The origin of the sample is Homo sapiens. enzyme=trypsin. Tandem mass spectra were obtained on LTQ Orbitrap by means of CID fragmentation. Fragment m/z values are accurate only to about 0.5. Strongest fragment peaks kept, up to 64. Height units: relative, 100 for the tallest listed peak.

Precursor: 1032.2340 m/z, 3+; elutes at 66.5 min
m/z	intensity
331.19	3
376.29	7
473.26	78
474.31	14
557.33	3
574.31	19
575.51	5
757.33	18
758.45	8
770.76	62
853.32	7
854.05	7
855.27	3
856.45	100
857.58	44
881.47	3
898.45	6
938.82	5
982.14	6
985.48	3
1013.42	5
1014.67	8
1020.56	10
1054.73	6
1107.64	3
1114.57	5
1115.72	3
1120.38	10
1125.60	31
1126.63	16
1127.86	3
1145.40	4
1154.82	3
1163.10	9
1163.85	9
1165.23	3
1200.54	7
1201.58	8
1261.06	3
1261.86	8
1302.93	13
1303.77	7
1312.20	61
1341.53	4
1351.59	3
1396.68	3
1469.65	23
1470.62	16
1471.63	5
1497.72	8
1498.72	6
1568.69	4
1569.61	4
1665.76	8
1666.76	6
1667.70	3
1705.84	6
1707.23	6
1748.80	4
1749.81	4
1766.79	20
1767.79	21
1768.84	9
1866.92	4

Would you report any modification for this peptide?
Yes, it is modified: a TMT 6/10/11-plex tag on the N-terminus and a TMT 6/10/11-plex tag on K25.

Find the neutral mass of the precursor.
A neutral mass of 3093.680 Da follows from (m/z − 1.00728) × 3.

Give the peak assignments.
mz,ion
376.29,y1 +K(+229.16)
473.26,y2 +P
574.31,y3 +T
898.45,y6 +QPV
1013.42,y7 +D
1114.57,y8 +T
1201.58,y9 +S
985.48,y16(2+)
1120.38,y19(2+) +PTA
331.19,b1 +(+229.16)-T
757.33,b5
856.45,b6 +V
1125.60,b9 +PTA
1351.59,b11 +PE
1705.84,b14 +LQI
1163.10,b20(2+)
881.47,y6-NH3
1107.64,b9-H2O
982.14,b17-H2O(2+)
1302.93,b23-H2O(2+)
474.31,y2 iso1
758.45,b5 iso1
857.58,b6 iso1
1115.72,y8 iso1
1126.63,b9 iso1

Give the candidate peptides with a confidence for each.
(+229.16)-TPETVVPTAPELQISTSTDQPVTPK(+229.16)
Match probability: 99%

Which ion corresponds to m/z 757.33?
m/z 757.33 is labelled b5, which refers to the first 5 residues (TPETV), charge 1+.

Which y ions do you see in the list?
y1, y2, y3, y6, y7, y8, y9, y16 and y19.

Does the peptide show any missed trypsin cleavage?
None were missed.